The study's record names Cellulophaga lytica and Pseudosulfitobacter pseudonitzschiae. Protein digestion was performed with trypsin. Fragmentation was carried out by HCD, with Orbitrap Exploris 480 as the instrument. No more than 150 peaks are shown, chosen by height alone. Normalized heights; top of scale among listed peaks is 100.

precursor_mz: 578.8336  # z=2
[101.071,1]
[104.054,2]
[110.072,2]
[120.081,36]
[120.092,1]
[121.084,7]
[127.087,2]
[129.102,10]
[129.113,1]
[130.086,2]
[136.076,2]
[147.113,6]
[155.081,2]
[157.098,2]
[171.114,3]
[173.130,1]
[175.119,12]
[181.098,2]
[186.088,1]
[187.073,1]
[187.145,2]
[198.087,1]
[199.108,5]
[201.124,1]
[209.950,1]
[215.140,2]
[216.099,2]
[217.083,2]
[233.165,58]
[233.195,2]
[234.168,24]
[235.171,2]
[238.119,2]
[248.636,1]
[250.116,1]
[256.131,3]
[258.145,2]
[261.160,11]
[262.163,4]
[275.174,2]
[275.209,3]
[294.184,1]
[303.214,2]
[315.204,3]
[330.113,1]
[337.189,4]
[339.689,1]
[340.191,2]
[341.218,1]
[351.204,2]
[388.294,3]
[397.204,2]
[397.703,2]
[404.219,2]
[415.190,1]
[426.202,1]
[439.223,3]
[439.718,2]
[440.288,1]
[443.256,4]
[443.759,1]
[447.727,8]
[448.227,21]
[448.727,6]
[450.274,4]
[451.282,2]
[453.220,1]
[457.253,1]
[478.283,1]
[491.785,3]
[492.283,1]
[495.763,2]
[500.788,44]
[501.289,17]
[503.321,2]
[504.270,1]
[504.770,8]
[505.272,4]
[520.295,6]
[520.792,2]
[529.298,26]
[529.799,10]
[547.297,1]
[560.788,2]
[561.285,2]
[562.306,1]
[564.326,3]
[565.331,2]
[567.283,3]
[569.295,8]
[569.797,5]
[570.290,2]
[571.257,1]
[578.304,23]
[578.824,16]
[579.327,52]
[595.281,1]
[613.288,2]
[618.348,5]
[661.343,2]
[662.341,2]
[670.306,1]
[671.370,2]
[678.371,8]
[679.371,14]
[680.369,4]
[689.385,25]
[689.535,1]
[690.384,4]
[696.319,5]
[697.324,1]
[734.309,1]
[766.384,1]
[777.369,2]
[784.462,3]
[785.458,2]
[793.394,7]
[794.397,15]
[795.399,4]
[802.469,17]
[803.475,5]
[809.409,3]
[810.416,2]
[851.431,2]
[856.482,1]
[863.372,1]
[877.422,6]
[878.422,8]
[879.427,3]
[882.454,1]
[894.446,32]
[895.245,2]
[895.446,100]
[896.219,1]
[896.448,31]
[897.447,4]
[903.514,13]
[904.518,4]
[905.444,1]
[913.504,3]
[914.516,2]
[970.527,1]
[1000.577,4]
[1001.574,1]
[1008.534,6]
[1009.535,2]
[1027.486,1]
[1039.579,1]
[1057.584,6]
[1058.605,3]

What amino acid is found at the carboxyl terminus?
Lysine (K).

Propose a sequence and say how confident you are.
1. VGPTIADDIKK, very strong

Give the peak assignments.
500.788 is y(9)++; 529.298 is y(10)++; 689.385 is y(6)+; 802.469 is y(7)+; 501.289 is y(9)++ 13C; 903.514 is y(8)+; 129.102 is a(2)+; 529.799 is y(10)++ 13C; 1057.584 is y(10)+; 147.113 is y(1)+; 520.295 is y(10)-H2O++; 618.348 is y(5)+; 803.475 is y(7)+ 13C; 1000.577 is y(9)+; 443.256 is y(8)-H2O++; 450.274 is b(5)-H2O+; 690.384 is y(6)+ 13C; 904.518 is y(8)+ 13C; 337.189 is b(4)-H2O+; 491.785 is y(9)-H2O++; 388.294 is y(3)+; 784.462 is y(7)-H2O+; 275.209 is y(2)+; 256.131 is int. GPT; 671.370 is y(6)-H2O+; 503.321 is y(4)+; 157.098 is b(2)+; 520.792 is y(10)-H2O++ 13C; 613.288 is int. PTIADD; 130.086 is y(1)-NH3+; 451.282 is b(5)-H2O+ 13C; 238.119 is int. GPT-H2O; 785.458 is y(7)-H2O+ 13C; 1001.574 is y(9)+ 13C; 1039.579 is y(10)-H2O+; 882.454 is b(9)+; 492.283 is y(9)-H2O++ 13C; 443.759 is y(8)-H2O++ 13C
Probable co-eluting peptide: FITDNNFKR (2+, m/z 577.80): 175.119 is y(1)+; 261.160 is b(2)+; 303.214 is y(2)+; 564.326 is y(4)+; 678.371 is y(5)+; 793.394 is y(6)+; 894.446 is y(7)+